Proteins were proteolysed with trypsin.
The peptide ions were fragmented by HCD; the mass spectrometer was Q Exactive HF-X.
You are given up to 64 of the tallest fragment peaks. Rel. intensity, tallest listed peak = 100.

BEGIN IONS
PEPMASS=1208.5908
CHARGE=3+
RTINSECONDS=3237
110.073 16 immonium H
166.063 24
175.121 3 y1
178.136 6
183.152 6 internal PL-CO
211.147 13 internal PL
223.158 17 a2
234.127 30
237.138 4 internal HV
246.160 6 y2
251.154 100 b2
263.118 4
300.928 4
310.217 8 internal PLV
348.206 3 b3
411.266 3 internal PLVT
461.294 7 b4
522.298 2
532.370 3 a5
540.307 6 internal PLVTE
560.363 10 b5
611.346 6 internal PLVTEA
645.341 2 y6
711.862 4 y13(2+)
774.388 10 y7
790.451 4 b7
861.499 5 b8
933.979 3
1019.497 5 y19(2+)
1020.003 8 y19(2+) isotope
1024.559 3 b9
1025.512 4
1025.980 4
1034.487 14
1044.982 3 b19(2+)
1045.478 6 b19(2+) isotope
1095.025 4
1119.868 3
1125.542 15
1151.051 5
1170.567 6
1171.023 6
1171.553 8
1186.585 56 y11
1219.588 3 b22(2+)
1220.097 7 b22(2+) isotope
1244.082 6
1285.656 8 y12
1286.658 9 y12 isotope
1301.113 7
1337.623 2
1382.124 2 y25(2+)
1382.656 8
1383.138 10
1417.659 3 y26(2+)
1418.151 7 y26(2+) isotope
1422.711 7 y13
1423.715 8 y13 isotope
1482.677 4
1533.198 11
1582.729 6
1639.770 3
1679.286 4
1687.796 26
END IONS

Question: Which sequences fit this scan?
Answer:
#1 LHPLVTEAYNADFDGDQMAIHVPLSDEAQAEAR, 99%